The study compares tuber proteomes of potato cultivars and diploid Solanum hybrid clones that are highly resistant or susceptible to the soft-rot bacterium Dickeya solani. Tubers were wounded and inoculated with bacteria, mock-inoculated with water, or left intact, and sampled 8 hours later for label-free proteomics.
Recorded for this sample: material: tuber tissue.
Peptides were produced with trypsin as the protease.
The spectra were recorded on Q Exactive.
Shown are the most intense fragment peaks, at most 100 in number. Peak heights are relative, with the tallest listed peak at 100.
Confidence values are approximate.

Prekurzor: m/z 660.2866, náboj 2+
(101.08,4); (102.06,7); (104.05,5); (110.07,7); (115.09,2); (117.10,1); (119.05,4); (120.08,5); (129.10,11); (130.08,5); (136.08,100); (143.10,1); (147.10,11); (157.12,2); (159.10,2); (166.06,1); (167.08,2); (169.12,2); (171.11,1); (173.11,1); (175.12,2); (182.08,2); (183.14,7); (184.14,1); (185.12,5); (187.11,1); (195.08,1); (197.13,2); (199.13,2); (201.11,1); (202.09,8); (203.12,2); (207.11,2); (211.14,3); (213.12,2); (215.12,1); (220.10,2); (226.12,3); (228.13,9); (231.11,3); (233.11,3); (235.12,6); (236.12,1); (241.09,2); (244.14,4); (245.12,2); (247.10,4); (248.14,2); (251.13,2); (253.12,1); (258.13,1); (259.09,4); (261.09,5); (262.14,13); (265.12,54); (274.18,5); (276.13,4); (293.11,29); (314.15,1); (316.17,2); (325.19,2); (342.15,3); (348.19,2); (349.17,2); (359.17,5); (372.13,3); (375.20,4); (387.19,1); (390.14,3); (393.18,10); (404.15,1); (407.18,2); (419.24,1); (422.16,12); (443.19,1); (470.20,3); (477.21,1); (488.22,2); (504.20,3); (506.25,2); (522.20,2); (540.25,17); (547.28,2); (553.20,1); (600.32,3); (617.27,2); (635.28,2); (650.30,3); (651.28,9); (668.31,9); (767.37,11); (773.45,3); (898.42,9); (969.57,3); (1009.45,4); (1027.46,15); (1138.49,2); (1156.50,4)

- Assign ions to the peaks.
  y2 +DK: 262.14
y3 +M: 393.18
y4 +F: 540.25
y5 +Q: 668.31
y6 +V: 767.37
y7 +M: 898.42
y8 +E: 1027.46
y9 +E: 1156.50
b2 +YE: 293.11
b3 +E: 422.16
b4 +M: 553.20
y1-H2O: 129.10
y5-H2O: 650.30
y8-H2O: 1009.45
y9-H2O: 1138.49
b3-H2O: 404.15
a2: 265.12
precursor-H2O^2+: 651.28
VQ internal: 228.13
EE internal: 259.09
MVQ internal: 359.17
VQF internal: 375.20
EMVQ internal: 488.22
MVQF internal: 506.25
QFMD internal: 522.20
immonium E: 102.06
immonium M: 104.05
immonium F: 120.08
immonium Y: 136.08

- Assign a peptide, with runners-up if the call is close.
  YEEMVQFMDK (99%)

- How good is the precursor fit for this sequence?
  theoretical_mz=660.2860; error=+1.0 ppm.

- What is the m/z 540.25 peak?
  The peak at m/z 540.25 is y4: the last 4 residues (FMDK), charge 1+.

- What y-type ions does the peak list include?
  y2, y3, y4, y5, y6, y7, y8 and y9.